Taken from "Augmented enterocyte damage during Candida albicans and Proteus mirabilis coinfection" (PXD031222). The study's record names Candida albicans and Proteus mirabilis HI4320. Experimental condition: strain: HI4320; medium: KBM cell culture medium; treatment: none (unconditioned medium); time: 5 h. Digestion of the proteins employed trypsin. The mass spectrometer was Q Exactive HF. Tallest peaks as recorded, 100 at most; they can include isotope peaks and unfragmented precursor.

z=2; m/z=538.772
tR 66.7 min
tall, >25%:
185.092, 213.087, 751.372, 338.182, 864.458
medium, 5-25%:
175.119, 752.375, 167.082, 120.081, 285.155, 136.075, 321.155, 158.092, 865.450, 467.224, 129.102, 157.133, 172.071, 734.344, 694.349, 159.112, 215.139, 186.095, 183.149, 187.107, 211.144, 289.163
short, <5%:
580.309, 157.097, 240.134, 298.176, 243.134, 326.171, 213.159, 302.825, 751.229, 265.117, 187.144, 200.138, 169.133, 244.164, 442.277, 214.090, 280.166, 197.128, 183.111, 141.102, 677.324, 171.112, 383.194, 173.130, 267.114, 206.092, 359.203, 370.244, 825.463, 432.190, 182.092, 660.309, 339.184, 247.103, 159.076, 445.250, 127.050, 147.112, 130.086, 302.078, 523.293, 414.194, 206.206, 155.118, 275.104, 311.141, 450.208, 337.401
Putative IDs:
- [+26.0157]-DALGNIEYR, very likely, 85%
- another sequence or form, long shot, 15%
Modifications: an acetaldehyde adduct on the N-terminus | Calculated mass: 1075.5298 Da | Explained intensity: 68% | Bond coverage: 7 of 8 | Organism: Proteus mirabilis | Measured neutral mass: 1075.529 Da
Peak labels:
y1+ +R	175.119
y2+ +Y	338.182
y3+ +E	467.224
y4+ +I	580.309
y5+ +N	694.349
y6+ +G	751.372
y7+ +L	864.458
b2+ +[+26.0157]-DA	213.087
b3+ +L	326.171
b4+ +G	383.194
y1-NH3+	158.092
y2-NH3+	321.155
y5-NH3+	677.324
y6-NH3+	734.344
a2+	185.092
a3+	298.176
int LG	171.112
int GN	172.071
int IE-CO	215.139
int IE	243.134
int LGN	285.155
imm. Y	136.075
a2+ isotope	186.095
b2+ isotope	214.090
y2+ isotope	339.184
y6+ isotope	752.375